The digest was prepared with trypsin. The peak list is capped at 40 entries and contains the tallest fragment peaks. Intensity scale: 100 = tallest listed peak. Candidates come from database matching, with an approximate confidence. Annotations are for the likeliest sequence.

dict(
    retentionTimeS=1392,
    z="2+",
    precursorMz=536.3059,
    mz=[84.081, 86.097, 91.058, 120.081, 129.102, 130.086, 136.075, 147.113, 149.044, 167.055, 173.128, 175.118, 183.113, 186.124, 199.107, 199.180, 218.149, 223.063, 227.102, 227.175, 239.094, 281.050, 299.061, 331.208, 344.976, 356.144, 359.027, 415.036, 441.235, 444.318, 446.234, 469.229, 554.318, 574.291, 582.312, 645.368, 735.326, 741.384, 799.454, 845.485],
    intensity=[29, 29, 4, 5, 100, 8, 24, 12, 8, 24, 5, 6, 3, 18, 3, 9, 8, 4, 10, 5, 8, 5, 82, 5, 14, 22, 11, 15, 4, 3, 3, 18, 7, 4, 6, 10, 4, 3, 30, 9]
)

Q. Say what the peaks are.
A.
y1 +K 147.113
y2 +A 218.149
y4 +LL 444.318
y7 +PEE 799.454
b7 741.384
y1-18 129.102
y1-17 130.086
Imm-K-17 84.081
Imm-L/I 86.097

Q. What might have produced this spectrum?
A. SGKPEELLAK - firm, 99%